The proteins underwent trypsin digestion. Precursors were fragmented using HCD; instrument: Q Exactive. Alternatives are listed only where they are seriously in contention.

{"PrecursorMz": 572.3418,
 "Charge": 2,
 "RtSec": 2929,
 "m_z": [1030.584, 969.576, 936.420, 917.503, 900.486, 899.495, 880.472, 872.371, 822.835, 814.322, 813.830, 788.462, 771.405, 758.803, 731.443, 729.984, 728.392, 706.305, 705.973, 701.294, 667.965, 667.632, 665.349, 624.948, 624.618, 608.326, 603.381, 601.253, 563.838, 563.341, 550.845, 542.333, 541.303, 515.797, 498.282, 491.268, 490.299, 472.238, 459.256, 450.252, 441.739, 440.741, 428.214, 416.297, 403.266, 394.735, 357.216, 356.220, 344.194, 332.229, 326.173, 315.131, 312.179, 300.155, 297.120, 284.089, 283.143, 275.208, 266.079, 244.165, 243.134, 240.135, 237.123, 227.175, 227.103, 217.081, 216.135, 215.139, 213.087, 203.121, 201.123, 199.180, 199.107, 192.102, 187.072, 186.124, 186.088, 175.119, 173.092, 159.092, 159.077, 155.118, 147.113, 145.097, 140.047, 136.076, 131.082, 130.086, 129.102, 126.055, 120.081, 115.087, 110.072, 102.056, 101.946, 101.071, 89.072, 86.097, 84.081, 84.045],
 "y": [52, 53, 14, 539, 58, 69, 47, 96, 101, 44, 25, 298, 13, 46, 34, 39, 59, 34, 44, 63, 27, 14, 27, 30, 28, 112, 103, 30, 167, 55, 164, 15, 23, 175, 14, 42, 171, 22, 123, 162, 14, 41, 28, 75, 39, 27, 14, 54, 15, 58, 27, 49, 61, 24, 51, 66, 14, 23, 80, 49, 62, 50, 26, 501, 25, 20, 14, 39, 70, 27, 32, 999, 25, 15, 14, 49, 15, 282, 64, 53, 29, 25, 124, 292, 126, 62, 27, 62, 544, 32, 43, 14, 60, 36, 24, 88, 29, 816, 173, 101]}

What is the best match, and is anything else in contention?
LLEGQISAGKK
ID confidence: almost certain
Competing matches: n/a

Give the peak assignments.
y1 (147.11) | y2 (275.21) | y3 (332.23) | y4 (403.27) | y5 (490.30) | y6 (603.38) | y7 (731.44) | y8 (788.46) | y8 2+ (394.74) | y9 (917.50) | y9 2+ (459.26) | y10 (1030.58) | y10 2+ (515.80) | b2 (227.18) | b3 (356.22) | b5 (541.30) | y1-H2O (129.10) | y1-NH3 (130.09) | y7-H2O 2+ (357.22) | y9-H2O (899.50) | y9-NH3 (900.49) | y9-H2O 2+ (450.25) | a2 (199.18) | int(SA-CO) (131.08) | int(SA) (159.08) | int(GQ) (186.09) | int(GK) (186.12) | int(EG) (187.07) | int(IS) (201.12) | int(LE-CO) (215.14) | int(LE) (243.13) | int(EGQ-H2O) (297.12) | int(LEG) (300.16) | int(EGQ) (315.13) | int(SAGK) (344.19) | int(LEGQ) (428.21) | imm(E-H2O) (84.05) | imm(K-NH3) (84.08) | imm(L/I) (86.10) | imm(Q) (101.07) | imm(E) (102.06)